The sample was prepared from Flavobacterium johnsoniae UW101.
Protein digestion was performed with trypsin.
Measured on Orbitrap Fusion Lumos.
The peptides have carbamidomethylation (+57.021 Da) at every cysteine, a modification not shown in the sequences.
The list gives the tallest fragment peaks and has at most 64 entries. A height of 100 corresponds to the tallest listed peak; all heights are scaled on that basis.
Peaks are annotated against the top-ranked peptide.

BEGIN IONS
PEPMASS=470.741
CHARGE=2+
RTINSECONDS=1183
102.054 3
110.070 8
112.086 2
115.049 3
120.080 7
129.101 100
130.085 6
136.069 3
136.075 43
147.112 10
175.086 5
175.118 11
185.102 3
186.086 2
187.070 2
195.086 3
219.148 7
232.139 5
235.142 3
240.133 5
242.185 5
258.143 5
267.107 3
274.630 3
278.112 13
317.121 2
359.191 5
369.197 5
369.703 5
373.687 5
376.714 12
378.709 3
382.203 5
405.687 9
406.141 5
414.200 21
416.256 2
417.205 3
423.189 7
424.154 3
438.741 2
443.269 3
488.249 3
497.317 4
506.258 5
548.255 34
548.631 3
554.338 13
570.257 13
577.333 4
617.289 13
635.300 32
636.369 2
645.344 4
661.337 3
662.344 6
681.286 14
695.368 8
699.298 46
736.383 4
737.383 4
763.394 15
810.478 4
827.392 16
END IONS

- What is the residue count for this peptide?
  It contains 7 residues.

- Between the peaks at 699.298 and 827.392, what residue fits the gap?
  The residue matching the gap of 128.094 is lysine (K), residue mass 128.095.

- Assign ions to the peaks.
  immonium E at 102.054; immonium F at 120.080; y1-18 at 129.101; y1-17 at 130.085; y1 at 147.112; b2 at 242.185; y2-18 at 258.143; y3-64 at 359.191; y6-64^2 at 382.203; y6-17^2 at 405.687; internal EFM[Oxidation]-18 at 406.141; y6^2 at 414.200; y3 at 423.189; internal EFM[Oxidation] at 424.154; parent-64^2 at 438.741; y4-64 at 506.258; y4 at 570.257; y5-64 at 635.300; y5-18 at 681.286; y5 at 699.298; y6-64 at 763.394; y6 at 827.392

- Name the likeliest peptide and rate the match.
  IKEFM[Oxidation]EK
Chance of being right: 99%

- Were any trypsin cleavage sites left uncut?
  1 found, after K2.

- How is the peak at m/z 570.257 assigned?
  m/z 570.257: y4, the last 4 residues (FMEK), charge 1+.

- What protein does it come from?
  2TM domain-containing protein (Fjoh_4910, A5FA61), residues 86 to 92.